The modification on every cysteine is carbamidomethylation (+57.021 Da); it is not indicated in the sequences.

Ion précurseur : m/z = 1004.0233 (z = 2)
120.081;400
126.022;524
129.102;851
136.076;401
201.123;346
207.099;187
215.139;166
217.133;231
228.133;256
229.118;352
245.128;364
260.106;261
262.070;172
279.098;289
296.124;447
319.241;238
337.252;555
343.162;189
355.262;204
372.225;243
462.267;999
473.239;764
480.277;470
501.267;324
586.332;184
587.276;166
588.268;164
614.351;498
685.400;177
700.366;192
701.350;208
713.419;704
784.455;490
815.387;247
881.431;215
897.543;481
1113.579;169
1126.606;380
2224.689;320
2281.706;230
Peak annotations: 120.081 imm. F; 136.076 imm. Y; 279.098 y2-NH3; 296.124 y2; 343.162 IND internal; 372.225 b4; 473.239 DPFI internal; 501.267 b5; 614.351 b6; 700.366 PFIDLN internal; 713.419 b7; 784.455 b8; 897.543 b9; 1126.606 b11
Sequence: SGKVEIVAINDPFIDLNY, probability 0.90
Mods: none; Molecular formula: C92H143N21O29; Calculated monoisotopic mass: 2006.0361 Da; Mass error: -2.0 ppm; Share of listed intensity explained: 41%

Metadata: Sample from Mus musculus. Sample preparation did not include digestion with a protease. The measurements were made on Q Exactive.